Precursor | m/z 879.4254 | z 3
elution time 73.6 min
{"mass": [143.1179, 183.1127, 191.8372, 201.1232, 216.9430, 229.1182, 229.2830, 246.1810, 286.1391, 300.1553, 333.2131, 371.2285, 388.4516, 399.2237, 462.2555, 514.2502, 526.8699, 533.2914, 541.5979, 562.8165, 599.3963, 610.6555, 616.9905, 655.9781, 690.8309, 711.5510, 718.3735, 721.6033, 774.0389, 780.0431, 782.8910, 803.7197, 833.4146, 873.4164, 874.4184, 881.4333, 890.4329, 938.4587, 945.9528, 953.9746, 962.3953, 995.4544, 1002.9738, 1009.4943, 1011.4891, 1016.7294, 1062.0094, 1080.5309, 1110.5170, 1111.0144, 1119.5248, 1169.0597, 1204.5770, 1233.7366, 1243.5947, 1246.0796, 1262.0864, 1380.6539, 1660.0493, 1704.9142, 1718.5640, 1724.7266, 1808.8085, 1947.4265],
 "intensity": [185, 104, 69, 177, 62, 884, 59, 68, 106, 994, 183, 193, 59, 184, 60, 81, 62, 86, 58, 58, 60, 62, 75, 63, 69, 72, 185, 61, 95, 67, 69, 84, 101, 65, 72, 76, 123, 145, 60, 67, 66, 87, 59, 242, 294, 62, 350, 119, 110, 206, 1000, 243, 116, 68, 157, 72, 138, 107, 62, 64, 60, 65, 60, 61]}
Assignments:
* 201.1232 = a2
* 229.1182 = b2
* 246.1810 = y2
* 286.1391 = int. DAV
* 300.1553 = b3
* 333.2131 = y3
* 371.2285 = a4
* 399.2237 = b4
* 462.2555 = y4
* 514.2502 = b5
* 533.2914 = y5
* 690.8309 = y13++
* 718.3735 = y7
* 782.8910 = y15++
* 833.4146 = y16++
* 873.4164 = precursor-H2O+++
* 881.4333 = y8
* 890.4329 = y17++
* 938.4587 = y9
* 945.9528 = y18-NH3++
* 1002.9738 = y19-NH3++
* 1009.4943 = y10
* 1011.4891 = y19++
* 1062.0094 = y20++
* 1080.5309 = y11
* 1110.5170 = y21-H2O++
* 1111.0144 = y21-NH3++
* 1119.5248 = y21++
* 1169.0597 = y22++
* 1204.5770 = y23++
* 1243.5947 = y12
* 1262.0864 = y24++
* 1380.6539 = y13
Interpretation: LDAVDTNQNTALHYAAGYGQAESVK [very high]
Mods: none; Precursor error: +1.1 ppm; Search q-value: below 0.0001; Observed mass: 2635.254 Da; Order not shown by the fragments: N7-Q8, A11-L12, G19-Q20, V24-K25

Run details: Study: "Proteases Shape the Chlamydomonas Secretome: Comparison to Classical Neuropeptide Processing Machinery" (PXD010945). The analysed material came from Chlamydomonas reinhardtii. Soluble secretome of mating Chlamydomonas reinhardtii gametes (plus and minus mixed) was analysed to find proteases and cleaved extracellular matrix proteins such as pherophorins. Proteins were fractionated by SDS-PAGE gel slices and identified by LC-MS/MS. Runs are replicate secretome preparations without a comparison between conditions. The sample: material: soluble secretome of mating gametes; extract: SDS-PAGE gel slice, tryptic digest. Cleaved with trypsin. Instrument = Orbitrap Fusion.